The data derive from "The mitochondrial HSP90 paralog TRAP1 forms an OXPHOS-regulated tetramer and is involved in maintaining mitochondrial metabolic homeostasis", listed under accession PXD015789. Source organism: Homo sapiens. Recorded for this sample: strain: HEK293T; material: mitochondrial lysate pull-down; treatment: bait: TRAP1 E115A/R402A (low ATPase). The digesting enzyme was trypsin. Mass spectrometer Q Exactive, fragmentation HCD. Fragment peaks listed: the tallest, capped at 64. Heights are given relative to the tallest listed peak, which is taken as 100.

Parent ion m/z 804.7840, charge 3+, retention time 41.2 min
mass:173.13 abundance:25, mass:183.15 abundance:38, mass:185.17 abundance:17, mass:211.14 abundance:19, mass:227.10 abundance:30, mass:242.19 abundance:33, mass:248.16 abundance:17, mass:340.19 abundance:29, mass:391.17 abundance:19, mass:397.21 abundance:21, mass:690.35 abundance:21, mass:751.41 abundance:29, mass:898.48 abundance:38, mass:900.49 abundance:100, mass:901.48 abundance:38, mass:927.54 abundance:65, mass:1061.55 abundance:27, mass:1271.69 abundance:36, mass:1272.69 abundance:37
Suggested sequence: LKPGLEKDFLPLYFGWFLTK
ID confidence: 90%
Close rivals: none in contention
Mods: none
Mass error: +0.3 ppm
Share of listed intensity explained: 37%
Bond coverage: 6 of 19
Precursor neutral mass: 2411.330 Da
Residues whose order the peaks leave open: L1-K2, P3-L10, P11-L12, G15-L18, T19-K20
What each peak is: 242.19 is b2 | 248.16 is y2 | 397.21 is int PGLE | 751.41 is y6 | 898.48 is y7 | 1061.55 is y8 | 1271.69 is y10 | 1272.69 is y10 13C